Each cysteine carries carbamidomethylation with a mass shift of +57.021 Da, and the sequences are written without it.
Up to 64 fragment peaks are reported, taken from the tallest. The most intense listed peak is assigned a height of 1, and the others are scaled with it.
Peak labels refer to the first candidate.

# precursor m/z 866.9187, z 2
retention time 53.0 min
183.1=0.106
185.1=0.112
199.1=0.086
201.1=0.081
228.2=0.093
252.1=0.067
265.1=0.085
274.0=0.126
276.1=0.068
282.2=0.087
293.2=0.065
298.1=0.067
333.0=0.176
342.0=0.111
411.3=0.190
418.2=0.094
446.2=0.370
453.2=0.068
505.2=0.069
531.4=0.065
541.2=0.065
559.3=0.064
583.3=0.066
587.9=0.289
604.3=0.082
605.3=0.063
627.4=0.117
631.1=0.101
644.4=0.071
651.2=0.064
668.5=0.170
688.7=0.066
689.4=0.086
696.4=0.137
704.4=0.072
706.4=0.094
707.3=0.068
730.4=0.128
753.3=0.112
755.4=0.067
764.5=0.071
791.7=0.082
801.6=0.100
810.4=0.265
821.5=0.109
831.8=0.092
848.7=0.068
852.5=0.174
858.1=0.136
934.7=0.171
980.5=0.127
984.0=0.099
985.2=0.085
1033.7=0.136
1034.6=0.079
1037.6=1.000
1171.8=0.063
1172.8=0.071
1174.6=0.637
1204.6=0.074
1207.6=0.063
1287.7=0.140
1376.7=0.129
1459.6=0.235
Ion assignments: 185.1 is y1 | 274.0 is b2 | 298.1 is y2 | 411.3 is y3 | 418.2 is a4 | 446.2 is b4 | 531.4 is a5 | 541.2 is b5-H2O | 559.3 is b5 | 587.9 is y9^2 | 604.3 is b10^2 | 644.4 is y10^2 | 689.4 is y5 | 696.4 is b6 | 730.4 is y12^2 | 753.3 is b7 | 801.6 is y13-H2O^2 | 810.4 is y13^2 | 852.5 is y6 | 858.1 is precursor-H2O^2 | 980.5 is y7 | 1037.6 is y8 | 1174.6 is y9 | 1207.6 is b10 | 1287.7 is y10 | 1459.6 is y12
Matches: {"ICGDIHGQYYDLLR[Label:13C(6)15N(4)]": "very strong"}
PTMs: a heavy SILAC label on R14; Elemental formula: C70[13C]6H115N17[15N]4O23S; Monoisotopic mass: 1731.8278 Da; Precursor error: -2.9 ppm; Share of listed intensity explained: 59%; Cleavages seen: 12 of 13; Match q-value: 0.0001; Observed mass: 1731.823 Da; Residues the ladder does not order: G3-D4

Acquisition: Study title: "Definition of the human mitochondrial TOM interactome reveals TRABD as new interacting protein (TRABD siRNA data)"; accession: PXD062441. The biological source of the sample is Homo sapiens. Sample conditions: strain: HEK293 Flp-In T-REx; material: whole cell lysate; medium: SILAC DMEM high glucose with 10% dialyzed FBS; time: 72 h after siRNA transfection; silac mix: TRABD siRNA versus non-targeting siRNA. Digestion enzyme: trypsin. Mass spectrometer: Orbitrap Ascend. Fragmentation method: HCD. Fragment masses are of low resolution, good to about 0.5 m/z.